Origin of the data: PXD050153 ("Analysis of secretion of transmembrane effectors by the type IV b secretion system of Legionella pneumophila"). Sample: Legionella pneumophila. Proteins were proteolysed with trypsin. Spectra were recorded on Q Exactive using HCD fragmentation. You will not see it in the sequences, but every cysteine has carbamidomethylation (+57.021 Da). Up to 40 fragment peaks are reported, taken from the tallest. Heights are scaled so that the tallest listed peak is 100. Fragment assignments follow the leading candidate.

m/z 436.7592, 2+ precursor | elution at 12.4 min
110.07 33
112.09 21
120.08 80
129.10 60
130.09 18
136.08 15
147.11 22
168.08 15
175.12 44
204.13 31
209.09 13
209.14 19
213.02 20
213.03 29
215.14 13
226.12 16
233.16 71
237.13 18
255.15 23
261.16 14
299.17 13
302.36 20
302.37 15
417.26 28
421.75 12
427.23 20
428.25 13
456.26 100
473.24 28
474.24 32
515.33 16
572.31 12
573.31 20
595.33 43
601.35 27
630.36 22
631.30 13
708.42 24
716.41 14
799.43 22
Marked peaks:
y1: 175.12
y4: 456.26
b2: 261.16
b3: 417.26
b5: 601.35
y2-NH3: 255.15
y5-NH3: 595.33
y6-NH3: 708.42
a2: 233.16
p-NH3²⁺: 428.25
imm R-NH3: 112.09
imm F: 120.08
Peptide: FLRPSPR
Confidence: 90%
PTMs: none
Elemental formula: C40H65N13O9
Theoretical neutral mass: 871.5028 Da
Error: +1.2 ppm
Bond coverage: 4 of 6
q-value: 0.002
Source protein: Cell shape-determining protein MreB (mreB_1, A0A0C9N220)
Organism: Legionella pneumophila
Order not fixed by the main ion series: F1-L2, P4-S5